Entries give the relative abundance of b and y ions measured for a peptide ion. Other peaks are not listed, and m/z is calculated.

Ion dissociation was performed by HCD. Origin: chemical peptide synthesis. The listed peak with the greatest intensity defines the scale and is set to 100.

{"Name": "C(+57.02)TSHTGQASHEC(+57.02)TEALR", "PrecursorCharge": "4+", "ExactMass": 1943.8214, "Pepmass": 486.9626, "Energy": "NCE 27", "productMz": [175.119, 243.592, 262.086, 288.203, 294.116, 322.626, 356.482, 359.240, 386.656, 399.496, 439.705, 452.840, 486.177, 488.283, 508.235, 532.911, 534.220, 551.751, 561.922, 587.269, 589.330, 595.604, 598.741, 644.246, 651.299, 679.810, 730.333, 749.361, 798.863, 829.320, 878.404, 930.373, 1015.463], "intensity": [22, 16, 12, 22, 16, 12, 9, 78, 6, 12, 9, 12, 12, 41, 22, 41, 12, 31, 100, 81, 38, 97, 6, 9, 22, 88, 56, 41, 3, 3, 25, 9, 3], "assignment": ["y1", "b4++", "b2", "y2", "b5++", "b6++", "b10+++", "y3", "b7++", "b11+++", "y7++", "b12+++", "b4", "y4", "y8++", "y14+++", "b10++", "y9++", "y15+++", "y10++", "y5", "y16+++", "b11++", "b6", "y11++", "y12++", "y13++", "y6", "y14++", "b15++", "y7", "b9", "y8"]}

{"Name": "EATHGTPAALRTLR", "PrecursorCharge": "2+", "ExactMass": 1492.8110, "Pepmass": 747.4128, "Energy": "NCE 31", "productMz": [175.119, 201.087, 288.203, 389.251, 439.194, 496.215, 499.809, 528.320, 545.352, 596.849, 597.263, 603.815, 647.373, 658.436, 660.357, 682.891, 765.353, 897.563, 949.474, 998.611, 1055.632, 1105.575, 1192.691, 1206.623, 1319.707], "intensity": [90, 5, 7, 10, 23, 20, 4, 15, 4, 65, 42, 3, 36, 5, 15, 100, 3, 58, 4, 11, 33, 6, 3, 5, 31], "assignment": ["y1", "b2", "y2", "y3", "b4", "b5", "y9++", "y10++", "y4", "y11++", "b6", "b12++", "y12++", "y5", "b13++", "y13++", "b8", "y8", "b10", "y9", "y10", "b11", "y11", "b12", "b13"]}

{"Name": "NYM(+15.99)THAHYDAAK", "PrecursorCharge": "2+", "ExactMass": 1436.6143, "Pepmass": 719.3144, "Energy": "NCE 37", "productMz": [147.113, 218.150, 278.114, 289.187, 404.214, 425.149, 436.179, 456.720, 507.244, 526.197, 567.277, 575.225, 662.293, 663.255, 704.336, 734.293, 775.373, 912.432, 1013.480, 1160.515], "intensity": [100, 72, 44, 70, 38, 21, 4, 18, 5, 15, 38, 16, 4, 12, 53, 12, 52, 24, 29, 5], "assignment": ["y1", "y2", "b2", "y3", "y4", "b3", "b7++", "y8++", "y9++", "b4", "y5", "b9++", "y11++", "b5", "y6", "b6", "y7", "y8", "y9", "y10"]}

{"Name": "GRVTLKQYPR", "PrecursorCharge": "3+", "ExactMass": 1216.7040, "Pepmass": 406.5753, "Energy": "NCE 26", "productMz": [136.589, 175.119, 207.627, 214.130, 218.121, 272.172, 282.150, 313.198, 328.216, 346.198, 392.245, 402.740, 414.246, 435.235, 453.264, 473.777, 527.330, 563.294, 655.425, 691.389], "intensity": [3, 11, 1, 3, 1, 39, 11, 3, 4, 18, 37, 3, 28, 74, 3, 11, 78, 100, 38, 10], "assignment": ["y2++", "y1", "b4++", "b2", "y3++", "y2", "y4++", "b3", "b6++", "y5++", "b7++", "y6++", "b4", "y3", "y7++", "b8++", "b5", "y4", "b6", "y5"]}

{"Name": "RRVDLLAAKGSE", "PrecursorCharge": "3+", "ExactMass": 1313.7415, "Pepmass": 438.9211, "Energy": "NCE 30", "productMz": [148.060, 235.092, 264.156, 292.114, 320.698, 377.240, 412.759, 420.209, 448.277, 491.246, 512.325, 527.305, 540.835, 562.283, 584.352, 788.451], "intensity": [19, 17, 100, 3, 6, 8, 22, 6, 31, 6, 42, 3, 11, 8, 3, 6], "assignment": ["y1", "y2", "b4++", "y3", "b5++", "b6++", "b7++", "y4", "b8++", "y5", "b9++", "b4", "b10++", "y6", "b11++", "y8"]}

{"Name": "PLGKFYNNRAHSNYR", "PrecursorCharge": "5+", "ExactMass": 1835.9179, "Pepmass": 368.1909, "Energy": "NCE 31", "productMz": [175.119, 198.634, 211.144, 268.166, 270.132, 272.168, 338.182, 338.662, 364.198, 374.180, 377.852, 387.877, 396.261, 432.206, 433.563, 452.225, 481.229, 509.252, 523.927, 539.257, 542.934, 545.793, 566.274, 581.312, 647.805, 676.316, 721.340, 747.353], "intensity": [52, 3, 21, 15, 3, 5, 59, 6, 7, 2, 5, 2, 4, 23, 4, 45, 16, 25, 5, 54, 14, 5, 95, 2, 92, 10, 100, 9], "assignment": ["y1", "b4++", "b2", "b3", "y4++", "b5++", "y2", "y5++", "b9+++", "y6++", "y9+++", "b10+++", "b4", "y10+++", "b11+++", "y3", "y11+++", "y8++", "y12+++", "y4", "y13+++", "b9++", "y9++", "b10++", "y10++", "y5", "y11++", "y6"]}

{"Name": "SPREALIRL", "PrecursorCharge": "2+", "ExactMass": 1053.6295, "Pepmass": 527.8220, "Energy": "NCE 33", "productMz": [185.092, 288.203, 341.193, 401.287, 435.780, 462.275, 470.236, 484.306, 514.371, 541.273, 585.408, 654.357, 714.451, 767.441], "intensity": [15, 22, 19, 12, 25, 99, 11, 20, 22, 20, 49, 100, 67, 74], "assignment": ["b2", "y2", "b3", "y3", "y7++", "b8++", "b4", "y8++", "y4", "b5", "y5", "b6", "y6", "b7"]}

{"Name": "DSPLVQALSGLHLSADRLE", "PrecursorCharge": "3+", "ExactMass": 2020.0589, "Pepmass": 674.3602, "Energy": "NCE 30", "productMz": [148.060, 203.066, 300.119, 413.203, 417.246, 470.746, 512.271, 555.799, 599.315, 640.330, 655.857, 690.342, 691.375, 711.367, 755.405, 803.426, 804.939, 861.481, 910.007, 940.485, 1197.622], "intensity": [3, 12, 9, 34, 3, 9, 19, 12, 22, 3, 25, 19, 59, 3, 100, 12, 94, 25, 34, 9, 3], "assignment": ["y1", "b2", "b3", "b4", "y3", "y8++", "b5", "y10++", "y11++", "b6", "y12++", "y6", "y13++", "b7", "y14++", "y7", "y15++", "y16++", "y17++", "y8", "y11"]}

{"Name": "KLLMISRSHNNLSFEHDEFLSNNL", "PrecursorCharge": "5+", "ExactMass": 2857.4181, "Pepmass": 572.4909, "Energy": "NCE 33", "productMz": [132.102, 242.186, 246.145, 355.270, 394.225, 432.240, 469.934, 486.311, 498.945, 533.813, 590.835, 599.395, 636.668, 647.856, 675.011, 704.398, 707.372, 718.025, 747.914, 767.048, 804.742, 821.448, 833.753, 835.392, 885.970, 954.499, 1012.013, 1076.534, 1150.068], "intensity": [33, 11, 7, 7, 4, 24, 6, 3, 4, 7, 6, 2, 6, 16, 36, 6, 3, 100, 4, 41, 2, 3, 2, 2, 7, 3, 2, 3, 2], "assignment": ["y1", "b2", "y2", "b3", "b10+++", "b11+++", "b12+++", "b4", "b13+++", "b9++", "b10++", "b5", "b16+++", "b11++", "b17+++", "b12++", "y6", "b18+++", "b13++", "b19+++", "b20+++", "b14++", "b21+++", "y21+++", "b15++", "b16++", "b17++", "b18++", "b19++"]}

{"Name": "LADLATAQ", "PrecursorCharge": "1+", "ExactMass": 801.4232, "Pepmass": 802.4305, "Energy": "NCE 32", "productMz": [147.076, 185.128, 218.114, 300.155, 319.161, 390.198, 413.239, 484.277, 585.324, 656.361], "intensity": [27, 18, 16, 100, 10, 8, 15, 13, 6, 5], "assignment": ["y1", "b2", "y2", "b3", "y3", "y4", "b4", "b5", "b6", "b7"]}

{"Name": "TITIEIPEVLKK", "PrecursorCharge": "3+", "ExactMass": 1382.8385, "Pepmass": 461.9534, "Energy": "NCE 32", "productMz": [147.113, 215.139, 275.208, 316.187, 357.231, 388.292, 413.773, 429.271, 478.295, 487.360, 534.837, 558.313, 585.361, 616.403, 713.456, 826.540, 955.582, 1068.666], "intensity": [7, 97, 13, 10, 36, 14, 2, 6, 2, 15, 2, 4, 8, 9, 100, 18, 45, 1], "assignment": ["y1", "b2", "y2", "b3", "y6++", "y3", "y7++", "b4", "y8++", "y4", "y9++", "b5", "y10++", "y5", "y6", "y7", "y8", "y9"]}

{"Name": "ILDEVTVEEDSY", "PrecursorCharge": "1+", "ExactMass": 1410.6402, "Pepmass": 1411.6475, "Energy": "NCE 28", "productMz": [227.175, 269.113, 342.202, 384.140, 471.245, 513.183, 570.313, 642.225, 671.361, 741.294, 770.429, 842.341, 899.472, 941.410, 1028.515, 1143.542, 1230.574], "intensity": [11, 5, 43, 5, 75, 11, 86, 25, 100, 20, 57, 36, 43, 7, 18, 18, 11], "assignment": ["b2", "y2", "b3", "y3", "b4", "y4", "b5", "y5", "b6", "y6", "b7", "y7", "b8", "y8", "b9", "b10", "b11"]}

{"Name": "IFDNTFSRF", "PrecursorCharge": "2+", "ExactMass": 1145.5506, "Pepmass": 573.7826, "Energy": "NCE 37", "productMz": [166.086, 261.160, 322.187, 376.187, 409.219, 556.288, 657.336, 771.378, 886.405, 1033.474], "intensity": [24, 8, 5, 3, 16, 23, 20, 61, 100, 55], "assignment": ["y1", "b2", "y2", "b3", "y3", "y4", "y5", "y6", "y7", "y8"]}